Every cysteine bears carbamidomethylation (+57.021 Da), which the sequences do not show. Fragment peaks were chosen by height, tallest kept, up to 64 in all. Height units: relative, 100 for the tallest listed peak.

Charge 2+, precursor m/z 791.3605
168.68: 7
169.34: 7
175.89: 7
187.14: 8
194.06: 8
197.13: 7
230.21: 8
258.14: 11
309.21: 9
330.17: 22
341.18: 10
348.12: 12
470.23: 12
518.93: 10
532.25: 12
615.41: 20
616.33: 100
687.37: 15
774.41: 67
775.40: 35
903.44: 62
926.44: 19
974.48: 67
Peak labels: {"616.33": "y6", "687.37": "y7 +A", "774.41": "y8 +S", "903.44": "y9 +E", "974.48": "y10 +A", "330.17": "b3 +ITD", "258.14": "y2-H2O", "197.13": "b2-H2O", "187.14": "a2", "341.18": "int(APTA)", "348.12": "int(TDM)", "470.23": "int(PTAAE)"}
Putative peptide: ITDMM(ox)AESAPTAAEK
ID confidence: toss-up
Also possible: ITDM(ox)MAESAPTAAEK - long shot
From protein: Flagellar motor switch protein FliG C-terminal domain-containing protein (B9G79_14110, A0A1Z3NB04)
Location: 103-117
Protein's organism: Bdellovibrio bacteriovorus
Observed mass: 1580.706 Da

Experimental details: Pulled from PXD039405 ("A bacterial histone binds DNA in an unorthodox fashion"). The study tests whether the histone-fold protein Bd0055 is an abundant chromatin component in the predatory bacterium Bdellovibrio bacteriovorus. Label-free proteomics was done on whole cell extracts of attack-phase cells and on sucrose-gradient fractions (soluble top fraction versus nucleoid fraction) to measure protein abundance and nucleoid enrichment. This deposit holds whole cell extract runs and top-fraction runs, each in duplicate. Recorded for this sample: organism: Bdellovibrio bacteriovorus; material: cells; extract: whole cell extract; method: Q Exactive, HCD, 120 min gradient. Digestion: trypsin. Dissociation method: HCD.